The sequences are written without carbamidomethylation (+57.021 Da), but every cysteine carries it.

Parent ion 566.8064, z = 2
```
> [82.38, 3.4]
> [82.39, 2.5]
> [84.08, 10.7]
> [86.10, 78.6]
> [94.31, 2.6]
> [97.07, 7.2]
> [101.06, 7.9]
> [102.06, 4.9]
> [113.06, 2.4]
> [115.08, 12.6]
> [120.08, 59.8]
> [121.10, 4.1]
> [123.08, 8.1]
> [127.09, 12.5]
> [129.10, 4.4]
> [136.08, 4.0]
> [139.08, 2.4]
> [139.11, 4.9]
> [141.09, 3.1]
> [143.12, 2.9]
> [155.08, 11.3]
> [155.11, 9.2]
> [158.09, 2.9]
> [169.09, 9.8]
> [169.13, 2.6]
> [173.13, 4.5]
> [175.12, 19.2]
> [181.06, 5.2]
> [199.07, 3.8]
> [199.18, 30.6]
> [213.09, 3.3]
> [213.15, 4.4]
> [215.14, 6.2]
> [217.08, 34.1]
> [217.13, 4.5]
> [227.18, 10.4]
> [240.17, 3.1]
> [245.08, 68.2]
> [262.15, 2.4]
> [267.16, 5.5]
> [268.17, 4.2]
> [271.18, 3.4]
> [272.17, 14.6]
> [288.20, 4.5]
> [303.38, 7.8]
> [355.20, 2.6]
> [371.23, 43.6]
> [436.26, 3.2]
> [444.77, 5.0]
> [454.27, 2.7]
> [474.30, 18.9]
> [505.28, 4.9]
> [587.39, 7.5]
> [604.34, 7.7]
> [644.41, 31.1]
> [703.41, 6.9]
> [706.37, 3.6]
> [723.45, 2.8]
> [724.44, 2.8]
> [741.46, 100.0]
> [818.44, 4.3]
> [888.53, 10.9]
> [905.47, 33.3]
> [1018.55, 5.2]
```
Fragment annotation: immonium L/I = 86.10 | immonium E = 102.06 | immonium F = 120.08 | internal PG-28 = 127.09 | internal PG = 155.08 | y(1)-17 = 158.09 | y(1) = 175.12 | a(2) = 217.08 | b(2) = 245.08 | internal PGI = 268.17 | y(2)-17 = 271.18 | y(2) = 288.20 | internal PGIS = 355.20 | y(7)^2+ = 371.23 | y(8)-17^2+ = 436.26 | y(8)^2+ = 444.77 | internal PGISV = 454.27 | y(4) = 474.30 | y(5) = 587.39 | y(6) = 644.41 | y(7)-18 = 723.45 | y(7)-17 = 724.44 | y(7) = 741.46 | y(8) = 888.53
Likeliest peptide: DEFPGISVLR, probability 99%
Formula: C51H81N13O16
Monoisotopic mass: 1131.5924 Da
Bond coverage: 7 of 9
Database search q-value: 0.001
Measured neutral mass: 1131.598 Da
Order not shown by the fragments: D1-E2, S7-V8

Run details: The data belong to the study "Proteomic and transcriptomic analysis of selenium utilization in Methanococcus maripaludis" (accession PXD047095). Derived from Methanococcus maripaludis. Digested with trypsin. Instrument: Q Exactive; fragmentation: HCD.